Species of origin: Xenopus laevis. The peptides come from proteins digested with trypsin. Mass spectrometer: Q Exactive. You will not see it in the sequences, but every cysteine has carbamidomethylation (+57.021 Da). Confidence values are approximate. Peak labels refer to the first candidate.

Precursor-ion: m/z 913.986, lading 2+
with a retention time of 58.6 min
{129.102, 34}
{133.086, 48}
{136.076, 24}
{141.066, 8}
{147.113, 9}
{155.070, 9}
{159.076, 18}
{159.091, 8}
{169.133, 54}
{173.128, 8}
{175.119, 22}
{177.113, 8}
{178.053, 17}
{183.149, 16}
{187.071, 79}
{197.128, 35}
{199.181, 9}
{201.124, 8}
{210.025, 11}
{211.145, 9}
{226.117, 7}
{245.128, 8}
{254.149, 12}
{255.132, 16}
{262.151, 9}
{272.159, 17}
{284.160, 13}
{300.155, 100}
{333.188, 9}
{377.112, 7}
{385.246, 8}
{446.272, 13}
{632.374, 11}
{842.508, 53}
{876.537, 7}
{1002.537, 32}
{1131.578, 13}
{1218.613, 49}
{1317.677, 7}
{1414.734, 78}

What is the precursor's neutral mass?
1825.957 Da; that is (m/z − 1.00728) times 2.

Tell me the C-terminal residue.
That is arginine (R).

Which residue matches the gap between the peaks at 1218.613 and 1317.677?
The separation is 99.064, consistent with valine (V) at residue mass 99.068.

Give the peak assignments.
175.12: y1 | 262.15: y2 | 333.19: y3 | 446.27: y4 | 632.37: y6 | 842.51: y8 | 1002.54: y9 | 1131.58: y10 | 1218.61: y11 | 1317.68: y12 | 1414.73: y13 | 187.07: b2 | 300.16: b3 | 245.13: y2-17 | 159.08: a2 | 272.16: a3 | 169.13: int. PV-28 | 173.13: int. LS-28 | 183.15: int. LP-28 | 197.13: int. PV | 201.12: int. LS | 211.15: int. LP | 284.16: int. PVS | 377.11: int. SEC

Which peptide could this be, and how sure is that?
GELLPVSECPLSVLASR [99%]